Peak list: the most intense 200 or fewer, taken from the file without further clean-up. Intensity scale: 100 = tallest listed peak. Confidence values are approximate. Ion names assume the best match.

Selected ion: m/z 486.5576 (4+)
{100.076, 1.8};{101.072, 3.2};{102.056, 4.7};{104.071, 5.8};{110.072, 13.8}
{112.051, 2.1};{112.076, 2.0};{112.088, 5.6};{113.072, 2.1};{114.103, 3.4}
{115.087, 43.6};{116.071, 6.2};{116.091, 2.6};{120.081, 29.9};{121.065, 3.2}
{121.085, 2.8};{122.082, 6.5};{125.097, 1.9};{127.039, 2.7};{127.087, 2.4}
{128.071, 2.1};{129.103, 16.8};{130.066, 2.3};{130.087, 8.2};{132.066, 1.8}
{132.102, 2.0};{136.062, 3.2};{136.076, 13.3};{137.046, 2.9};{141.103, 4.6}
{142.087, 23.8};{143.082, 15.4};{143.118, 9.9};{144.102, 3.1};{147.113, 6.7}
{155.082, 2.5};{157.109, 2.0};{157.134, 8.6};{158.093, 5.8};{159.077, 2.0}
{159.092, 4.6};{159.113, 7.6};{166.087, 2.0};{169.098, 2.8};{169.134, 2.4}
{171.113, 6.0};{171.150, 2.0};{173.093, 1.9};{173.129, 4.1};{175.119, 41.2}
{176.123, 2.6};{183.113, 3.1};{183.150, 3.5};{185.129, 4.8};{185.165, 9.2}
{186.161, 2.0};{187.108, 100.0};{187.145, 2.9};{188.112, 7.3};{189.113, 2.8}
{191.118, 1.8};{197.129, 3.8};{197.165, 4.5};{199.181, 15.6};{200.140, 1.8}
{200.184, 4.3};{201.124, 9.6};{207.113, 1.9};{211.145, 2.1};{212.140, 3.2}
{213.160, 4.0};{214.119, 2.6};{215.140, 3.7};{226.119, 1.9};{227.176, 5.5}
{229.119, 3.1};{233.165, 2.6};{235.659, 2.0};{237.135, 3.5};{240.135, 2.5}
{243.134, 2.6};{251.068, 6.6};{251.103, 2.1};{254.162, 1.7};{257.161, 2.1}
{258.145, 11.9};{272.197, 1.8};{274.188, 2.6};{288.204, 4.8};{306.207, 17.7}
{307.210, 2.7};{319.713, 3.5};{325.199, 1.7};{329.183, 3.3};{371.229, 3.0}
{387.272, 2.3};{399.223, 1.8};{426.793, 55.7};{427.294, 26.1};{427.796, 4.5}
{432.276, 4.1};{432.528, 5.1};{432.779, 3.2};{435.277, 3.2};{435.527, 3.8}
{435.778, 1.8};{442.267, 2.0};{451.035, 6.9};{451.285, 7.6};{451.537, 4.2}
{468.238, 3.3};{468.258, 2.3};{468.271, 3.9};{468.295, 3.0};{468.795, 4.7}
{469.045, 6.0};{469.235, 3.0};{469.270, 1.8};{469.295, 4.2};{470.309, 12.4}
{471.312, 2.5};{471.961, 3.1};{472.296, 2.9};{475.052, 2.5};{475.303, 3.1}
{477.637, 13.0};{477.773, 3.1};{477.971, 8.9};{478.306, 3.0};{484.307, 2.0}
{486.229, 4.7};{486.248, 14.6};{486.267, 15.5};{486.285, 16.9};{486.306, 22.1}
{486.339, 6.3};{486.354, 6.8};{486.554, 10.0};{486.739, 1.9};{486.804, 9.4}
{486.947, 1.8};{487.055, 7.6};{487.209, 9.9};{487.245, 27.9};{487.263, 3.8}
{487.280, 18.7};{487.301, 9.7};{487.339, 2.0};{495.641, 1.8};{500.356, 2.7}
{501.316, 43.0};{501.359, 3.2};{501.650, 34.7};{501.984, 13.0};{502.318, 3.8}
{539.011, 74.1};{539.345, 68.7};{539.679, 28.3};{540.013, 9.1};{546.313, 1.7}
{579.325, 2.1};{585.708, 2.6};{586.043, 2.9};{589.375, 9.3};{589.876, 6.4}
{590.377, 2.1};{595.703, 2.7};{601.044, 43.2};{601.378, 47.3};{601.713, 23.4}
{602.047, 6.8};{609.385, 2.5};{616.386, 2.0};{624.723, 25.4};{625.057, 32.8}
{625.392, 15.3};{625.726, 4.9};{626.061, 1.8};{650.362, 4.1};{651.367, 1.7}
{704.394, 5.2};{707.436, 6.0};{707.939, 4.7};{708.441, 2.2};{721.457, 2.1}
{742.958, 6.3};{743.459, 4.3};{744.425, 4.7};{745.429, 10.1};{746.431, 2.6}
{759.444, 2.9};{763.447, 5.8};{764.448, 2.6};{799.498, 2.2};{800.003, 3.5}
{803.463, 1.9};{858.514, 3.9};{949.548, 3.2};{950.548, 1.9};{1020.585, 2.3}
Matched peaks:
ion	m/z
imm. R-NH3	112.088
a2	115.087
a2 isotope	116.091
int AP-CO	141.103
b2	143.082
y1-H2O	157.109
int IA-CO	157.134
y1-NH3	158.093
int AP	169.098
int PV-CO	169.134
y1	175.119
y1 isotope	176.123
int PL-CO	183.150
int IA	185.129
int PV	197.129
int LL-CO	199.181
int LL-CO isotope	200.184
int LD-CO	201.124
int PL	211.145
int LL	227.176
int LD	229.119
y4(2+)	235.659
int PR	254.162
y2-NH3	257.161
int AK[Carboxymethyl]	258.145
y2	274.188
int APR	325.199
b3	329.183
int AK[Carboxymethyl]I	371.229
y7(2+)	426.793
y7(2+) isotope	427.294
y7(2+) 2nd isotope	427.796
b4	442.267
y15(4+)	451.035
y15(4+) isotope	451.285
y15(4+) 2nd isotope	451.537
y16(4+)	468.795
y16(4+) isotope	469.045
y16(4+) 2nd isotope	469.295
y4	470.309
y4 isotope	471.312
y8-H2O(2+)	475.303
y12(3+)	477.637
y12(3+) isotope	477.971
y12(3+) 2nd isotope	478.306
y8(2+)	484.307
precursor(4+)	486.554
precursor(4+) isotope	486.804
precursor(4+) 2nd isotope	487.055
y13(3+)	501.316
y13(3+) isotope	501.650
y13(3+) 2nd isotope	501.984
y13(3+) 3rd isotope	502.318
y14(3+)	539.011
y14(3+) isotope	539.345
y14(3+) 2nd isotope	539.679
y14(3+) 3rd isotope	540.013
b10(2+)	546.313
int PRPLD	579.325
y10(2+)	589.375
y10(2+) isotope	589.876
y10(2+) 2nd isotope	590.377
y15(3+)	601.044
y15(3+) isotope	601.378
y15(3+) 2nd isotope	601.713
y15(3+) 3rd isotope	602.047
y5-NH3	609.385
y16(3+)	624.723
y16(3+) isotope	625.057
y16(3+) 2nd isotope	625.392
y16(3+) 3rd isotope	625.726
y12-NH3(2+)	707.436
y12-NH3(2+) isotope	707.939
int PLDLLR	708.441
y13-NH3(2+)	742.958
y13-NH3(2+) isotope	743.459
y14-NH3(2+)	799.498
y14-NH3(2+) isotope	800.003
ID: AAK[Carboxymethyl]IAPRPLDLLRPVVR - 75%; else something else - 25%
Observed mass: 1942.201 Da

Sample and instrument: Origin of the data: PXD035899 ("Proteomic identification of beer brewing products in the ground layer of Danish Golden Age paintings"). Sample details: material: painting ground layer (canvas). enzyme=trypsin. These are HCD spectra acquired on Q Exactive HF.